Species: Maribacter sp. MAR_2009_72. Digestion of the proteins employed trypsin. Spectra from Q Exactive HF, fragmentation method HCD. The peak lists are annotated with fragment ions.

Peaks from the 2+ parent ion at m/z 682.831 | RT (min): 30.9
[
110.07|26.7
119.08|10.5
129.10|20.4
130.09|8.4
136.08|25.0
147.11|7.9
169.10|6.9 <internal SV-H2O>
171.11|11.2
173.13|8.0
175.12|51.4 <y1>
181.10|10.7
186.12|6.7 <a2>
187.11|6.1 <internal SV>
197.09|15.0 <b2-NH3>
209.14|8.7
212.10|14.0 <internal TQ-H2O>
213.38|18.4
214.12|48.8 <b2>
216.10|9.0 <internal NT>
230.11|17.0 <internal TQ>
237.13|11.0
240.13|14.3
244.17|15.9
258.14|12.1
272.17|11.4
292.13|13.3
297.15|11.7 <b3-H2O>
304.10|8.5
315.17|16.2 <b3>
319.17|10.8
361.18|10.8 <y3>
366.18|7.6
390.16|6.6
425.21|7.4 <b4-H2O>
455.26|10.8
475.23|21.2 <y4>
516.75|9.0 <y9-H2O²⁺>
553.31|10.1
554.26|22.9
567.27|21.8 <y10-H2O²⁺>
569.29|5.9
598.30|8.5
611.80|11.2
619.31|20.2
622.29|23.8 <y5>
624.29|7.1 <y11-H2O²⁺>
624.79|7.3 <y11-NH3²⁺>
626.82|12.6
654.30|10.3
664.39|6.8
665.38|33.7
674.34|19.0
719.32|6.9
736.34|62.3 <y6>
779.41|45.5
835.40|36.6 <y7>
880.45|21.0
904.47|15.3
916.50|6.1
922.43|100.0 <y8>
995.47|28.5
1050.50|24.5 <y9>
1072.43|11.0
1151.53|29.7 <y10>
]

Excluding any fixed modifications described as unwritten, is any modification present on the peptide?
None to report.

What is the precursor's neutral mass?
The calculation (m/z − 1.00728) × 2 returns 1363.647 Da.

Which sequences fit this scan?
VNTQSVNFNADR [99%]

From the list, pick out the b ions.
b2 and b3.

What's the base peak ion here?
m/z: 922.43 | Ion: y8 | Description: the last 8 residues (SVNFNADR), charge 1+